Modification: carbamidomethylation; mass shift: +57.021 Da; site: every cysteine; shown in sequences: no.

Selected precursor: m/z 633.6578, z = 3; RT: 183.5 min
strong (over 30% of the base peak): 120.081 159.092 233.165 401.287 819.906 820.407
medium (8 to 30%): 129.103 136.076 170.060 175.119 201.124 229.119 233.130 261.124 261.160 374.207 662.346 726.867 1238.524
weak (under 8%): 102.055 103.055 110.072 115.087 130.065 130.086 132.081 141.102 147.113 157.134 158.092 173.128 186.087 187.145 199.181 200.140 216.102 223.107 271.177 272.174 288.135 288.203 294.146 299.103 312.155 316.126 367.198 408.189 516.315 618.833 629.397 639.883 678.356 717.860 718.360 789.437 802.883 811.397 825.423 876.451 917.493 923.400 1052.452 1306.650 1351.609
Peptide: FLWESYRQCLDLLR
Confidence: 99%
Mods: only the fixed ones
Molecular formula: C87H131N23O23S
Monoisotopic mass: 1897.9509 Da
Source protein: Eukaryotic translation initiation factor 3 subunit A (EIF3A, Q14152)
Position in protein: 152-165
Neutral mass: 1897.952 Da
Order taken from the database: Y6-R7, Q8-C9
What each peak is: 120.081 is imm F, 820.407 is y_12++ isotope, 233.165 is a_2+, 819.906 is y_12++, 159.092 is imm W, 401.287 is y_3+, 175.119 is y_1+, 726.867 is y_11++, 662.346 is y_10++, 201.124 is LD-CO internal, 261.160 is b_2+, 136.076 is imm Y, 229.119 is LD internal, 876.451 is y_13++, 516.315 is y_4+, 718.360 is y_11-NH3++, 717.860 is y_11-H2O++, 158.092 is y_1-NH3+, 811.397 is y_12-NH3++, 271.177 is y_2-NH3+, 917.493 is y_7+, 102.055 is imm E, 618.833 is y_9++, 288.203 is y_2+, 1306.650 is y_10-NH3+, 629.397 is y_5+

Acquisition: Taxon: Homo sapiens. The sample: material: peripheral blood mononuclear cells; treatment: inflammatory stimulation plus dexamethasone; extract: nuclear proteins; method: Q Exactive LC-MS/MS. The digest was prepared with trypsin. Method used for fragmentation: HCD.